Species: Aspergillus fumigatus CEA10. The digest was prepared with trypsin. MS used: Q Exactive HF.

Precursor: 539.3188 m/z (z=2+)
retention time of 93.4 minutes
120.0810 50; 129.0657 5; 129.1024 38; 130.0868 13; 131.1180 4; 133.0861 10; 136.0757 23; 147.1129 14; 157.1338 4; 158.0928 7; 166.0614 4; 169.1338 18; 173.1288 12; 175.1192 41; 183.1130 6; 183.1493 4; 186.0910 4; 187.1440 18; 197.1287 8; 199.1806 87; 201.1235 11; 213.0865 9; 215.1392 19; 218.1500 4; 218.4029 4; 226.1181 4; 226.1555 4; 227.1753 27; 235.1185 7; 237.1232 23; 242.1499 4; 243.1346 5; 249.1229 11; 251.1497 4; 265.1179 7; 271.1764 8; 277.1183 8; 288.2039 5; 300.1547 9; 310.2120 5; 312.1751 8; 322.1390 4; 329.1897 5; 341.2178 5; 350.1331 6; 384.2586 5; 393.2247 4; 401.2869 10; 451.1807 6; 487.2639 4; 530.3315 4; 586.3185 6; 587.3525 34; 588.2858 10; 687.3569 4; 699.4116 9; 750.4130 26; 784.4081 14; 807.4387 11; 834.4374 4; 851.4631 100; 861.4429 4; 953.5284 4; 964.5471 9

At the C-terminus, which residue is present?
That is arginine (R).

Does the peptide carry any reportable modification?
No, none.

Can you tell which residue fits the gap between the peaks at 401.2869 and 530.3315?
Observed 129.0446, residue mass 129.0426, matched to glutamate (E).

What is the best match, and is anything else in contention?
1. IITYGELLR, probability 0.99

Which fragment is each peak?
m/z 851.4631: y(7)
m/z 199.1806: a(2)
m/z 175.1192: y(1)
m/z 587.3525: y(5)
m/z 227.1753: b(2)
m/z 750.4130: y(6)
m/z 136.0757: Y immonium
m/z 237.1232: TY-CO internal
m/z 215.1392: IT internal
m/z 187.1440: IT-CO internal
m/z 401.2869: y(3)
m/z 300.1547: GEL internal
m/z 964.5471: y(8)
m/z 271.1764: y(2)-NH3
m/z 197.1287: IT-H2O internal
m/z 265.1179: TY internal
m/z 158.0928: y(1)-NH3
m/z 350.1331: YGE internal
m/z 451.1807: TYGE internal
m/z 243.1346: EL internal
m/z 288.2039: y(2)
m/z 384.2586: y(3)-NH3
m/z 310.2120: b(3)-H2O
m/z 530.3315: y(4)
m/z 834.4374: y(7)-NH3
m/z 322.1390: TYG internal

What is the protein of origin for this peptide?
Acetyl-coenzyme A synthetase (KXV57_006713, A0A9P8NRX9), residues 127 to 135.